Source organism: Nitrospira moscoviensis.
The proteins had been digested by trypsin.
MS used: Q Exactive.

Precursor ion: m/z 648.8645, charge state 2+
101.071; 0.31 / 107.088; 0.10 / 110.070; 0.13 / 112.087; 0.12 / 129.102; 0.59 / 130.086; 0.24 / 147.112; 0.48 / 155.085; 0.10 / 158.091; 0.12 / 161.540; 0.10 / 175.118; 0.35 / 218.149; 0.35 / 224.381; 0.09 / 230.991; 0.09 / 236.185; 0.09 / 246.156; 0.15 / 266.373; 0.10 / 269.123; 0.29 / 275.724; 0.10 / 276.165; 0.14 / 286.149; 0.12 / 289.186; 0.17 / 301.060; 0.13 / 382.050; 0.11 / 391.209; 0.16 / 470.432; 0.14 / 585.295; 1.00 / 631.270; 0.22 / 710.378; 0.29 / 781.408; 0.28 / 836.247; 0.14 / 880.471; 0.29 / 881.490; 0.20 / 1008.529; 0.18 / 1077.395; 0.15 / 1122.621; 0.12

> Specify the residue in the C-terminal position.
Lysine (K).

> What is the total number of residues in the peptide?
Residue count: 12.

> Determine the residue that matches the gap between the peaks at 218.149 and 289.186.
gap=71.037; residue=alanine (A); residue mass=71.037

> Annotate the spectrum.
147.11 -> y1 | 218.15 -> y2 | 289.19 -> y3 | 286.15 -> b2 | 710.38 -> b6 | 781.41 -> b7 | 391.21 -> b7²⁺ | 880.47 -> b8 | 1008.53 -> b9 | 129.10 -> y1-H2O | 130.09 -> y1-NH3 | 269.12 -> b2-NH3 | 101.07 -> imm Q | 112.09 -> imm R-NH3

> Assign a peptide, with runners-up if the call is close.
ERPVLDAVQAAK - 0.99

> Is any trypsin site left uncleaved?
None present.

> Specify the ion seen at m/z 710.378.
m/z 710.378 is due to b6, that is, the first 6 residues (ERPVLD), charge 1+.

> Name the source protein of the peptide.
hydroxymethylpyrimidine kinase (thiD, A0A0K2G988), residues 227 to 238.

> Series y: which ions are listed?
y1, y2 and y3.